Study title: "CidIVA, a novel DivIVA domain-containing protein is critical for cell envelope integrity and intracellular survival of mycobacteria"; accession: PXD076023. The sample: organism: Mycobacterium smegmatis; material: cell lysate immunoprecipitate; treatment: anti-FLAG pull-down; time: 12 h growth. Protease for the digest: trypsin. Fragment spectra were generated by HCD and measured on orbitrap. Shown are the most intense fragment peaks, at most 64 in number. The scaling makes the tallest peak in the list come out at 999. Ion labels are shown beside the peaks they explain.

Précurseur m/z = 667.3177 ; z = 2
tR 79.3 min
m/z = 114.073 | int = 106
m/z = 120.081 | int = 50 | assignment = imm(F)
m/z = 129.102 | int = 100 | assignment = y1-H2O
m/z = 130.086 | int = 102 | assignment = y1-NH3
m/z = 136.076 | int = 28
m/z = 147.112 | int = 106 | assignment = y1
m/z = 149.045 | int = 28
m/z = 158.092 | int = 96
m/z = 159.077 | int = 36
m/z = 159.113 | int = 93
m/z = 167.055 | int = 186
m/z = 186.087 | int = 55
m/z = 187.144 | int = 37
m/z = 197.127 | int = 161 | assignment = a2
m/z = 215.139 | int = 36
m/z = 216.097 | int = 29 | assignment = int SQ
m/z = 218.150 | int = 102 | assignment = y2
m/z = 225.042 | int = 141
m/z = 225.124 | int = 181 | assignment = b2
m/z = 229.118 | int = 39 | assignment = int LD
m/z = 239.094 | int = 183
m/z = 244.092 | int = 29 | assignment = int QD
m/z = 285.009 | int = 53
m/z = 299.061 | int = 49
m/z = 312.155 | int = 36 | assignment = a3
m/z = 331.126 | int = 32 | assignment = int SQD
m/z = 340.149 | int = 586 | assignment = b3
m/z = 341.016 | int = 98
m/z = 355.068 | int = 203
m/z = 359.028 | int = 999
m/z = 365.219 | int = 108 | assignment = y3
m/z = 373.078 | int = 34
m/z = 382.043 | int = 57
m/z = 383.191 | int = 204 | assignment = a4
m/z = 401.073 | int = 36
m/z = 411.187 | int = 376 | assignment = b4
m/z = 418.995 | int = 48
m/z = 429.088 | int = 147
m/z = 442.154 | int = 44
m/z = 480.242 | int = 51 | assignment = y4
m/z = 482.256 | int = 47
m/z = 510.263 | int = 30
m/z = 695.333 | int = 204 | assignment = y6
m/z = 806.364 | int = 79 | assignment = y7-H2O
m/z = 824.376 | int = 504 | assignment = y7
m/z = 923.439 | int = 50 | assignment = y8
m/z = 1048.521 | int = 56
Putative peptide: (pyro)-QLDAVESQDFAK [99%]
Elemental formula: C58H88N14O22; Calculated mass: 1332.6198 Da; Precursor mass error: +0.8 ppm; Measured neutral mass: 1332.621 Da